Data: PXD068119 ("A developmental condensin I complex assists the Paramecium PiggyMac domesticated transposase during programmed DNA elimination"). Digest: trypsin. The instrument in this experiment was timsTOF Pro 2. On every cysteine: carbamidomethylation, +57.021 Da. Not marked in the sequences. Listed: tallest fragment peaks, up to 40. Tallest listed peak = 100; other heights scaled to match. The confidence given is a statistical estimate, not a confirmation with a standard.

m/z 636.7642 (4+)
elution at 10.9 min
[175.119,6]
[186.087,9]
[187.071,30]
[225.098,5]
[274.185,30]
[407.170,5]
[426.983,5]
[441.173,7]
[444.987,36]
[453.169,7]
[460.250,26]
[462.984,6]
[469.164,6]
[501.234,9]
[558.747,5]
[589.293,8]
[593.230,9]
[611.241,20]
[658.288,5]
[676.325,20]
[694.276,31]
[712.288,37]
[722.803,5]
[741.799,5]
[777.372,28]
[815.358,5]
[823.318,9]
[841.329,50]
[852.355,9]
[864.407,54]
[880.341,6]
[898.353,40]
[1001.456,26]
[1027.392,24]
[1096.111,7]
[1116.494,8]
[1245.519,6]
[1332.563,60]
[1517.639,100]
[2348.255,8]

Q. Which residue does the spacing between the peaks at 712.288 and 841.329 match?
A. The gap is 129.041, which matches glutamate (E), residue mass 129.043.

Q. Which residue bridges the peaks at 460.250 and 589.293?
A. A difference of 129.043 is observed; it matches glutamate (E), residue mass 129.043.

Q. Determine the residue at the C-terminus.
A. The residue is arginine (R).

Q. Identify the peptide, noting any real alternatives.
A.
  AEDHGTTEGEGQSEDHSTSEGEVR (prob. 0.99)

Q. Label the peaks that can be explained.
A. 1517.639 [y14] | 1332.563 [y12] | 864.407 [y8] | 841.329 [b8] | 898.353 [b9] | 712.288 [b7] | 694.276 [b7-H2O] | 274.185 [y2] | 187.071 [internal EG] | 777.372 [y7] | 460.250 [y4] | 1001.456 [y9] | 1027.392 [b10] | 611.241 [b6] | 676.325 [y6] | 593.230 [b6-H2O] | 501.234 [y9^2+] | 186.087 [internal GQ] | 823.318 [b8-H2O] | 852.355 [y16^2+] | 1116.494 [y10] | 589.293 [y5] | 453.169 [b4] | 441.173 [internal DHST] | 1245.519 [y11] | 469.164 [internal SEDH] | 175.119 [y1] | 880.341 [b9-H2O] | 225.098 [internal HS] | 558.747 [y10^2+]